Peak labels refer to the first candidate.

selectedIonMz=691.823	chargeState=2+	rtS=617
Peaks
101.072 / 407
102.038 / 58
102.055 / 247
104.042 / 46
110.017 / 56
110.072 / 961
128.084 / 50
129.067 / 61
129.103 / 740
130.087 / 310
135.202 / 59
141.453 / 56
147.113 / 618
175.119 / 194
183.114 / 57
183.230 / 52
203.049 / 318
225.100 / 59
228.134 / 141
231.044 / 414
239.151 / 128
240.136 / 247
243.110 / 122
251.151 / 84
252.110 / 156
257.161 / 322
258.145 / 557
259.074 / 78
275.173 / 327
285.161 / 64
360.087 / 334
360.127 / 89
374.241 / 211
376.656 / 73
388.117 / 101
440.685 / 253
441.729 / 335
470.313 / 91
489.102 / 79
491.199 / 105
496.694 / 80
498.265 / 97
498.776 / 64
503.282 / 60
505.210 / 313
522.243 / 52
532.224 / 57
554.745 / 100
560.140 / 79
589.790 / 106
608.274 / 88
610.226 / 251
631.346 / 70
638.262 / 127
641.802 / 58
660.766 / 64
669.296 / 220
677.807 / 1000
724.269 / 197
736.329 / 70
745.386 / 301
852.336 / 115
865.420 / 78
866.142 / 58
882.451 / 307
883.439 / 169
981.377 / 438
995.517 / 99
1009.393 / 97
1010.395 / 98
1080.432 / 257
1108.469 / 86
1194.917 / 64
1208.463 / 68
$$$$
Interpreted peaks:
101.072	Q immonium
102.055	E immonium
110.072	H immonium
129.103	y1-H2O
130.087	y1-NH3
147.113	y1
228.134	int VQ
243.110	int NQ
251.151	int LH
252.110	int HN
257.161	y2-H2O
258.145	y2-NH3
259.074	b2
275.173	y2
360.127	a3
374.241	y3
376.656	b6++
388.117	b3
440.685	b7++
441.729	y7++
496.694	b8-NH3++
498.265	y8++
503.282	y4
505.210	b8++
554.745	b9++
631.346	y5
638.262	b5
745.386	y6
865.420	y7-NH3
882.451	y7
995.517	y8
1009.393	b8
1010.395	b8 isotope
1108.469	b9
Ranked matches:
1. M[+15.9949]E[-18.0106]ELHNQEVQK, probability 0.75
2. M[+15.9949]EE[-18.0106]LHNQEVQK, probability 0.15
Localization is not certain.
Source protein: Non-POU domain-containing octamer-binding protein (NONO, Q15233)
Position in protein: 326-336
Taxon: Homo sapiens
Measured neutral mass: 1381.631 Da

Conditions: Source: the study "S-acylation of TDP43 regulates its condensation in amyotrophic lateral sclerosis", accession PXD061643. Sample origin: Homo sapiens. enzyme=trypsin. MS2 spectra: HCD, acquired on Q Exactive.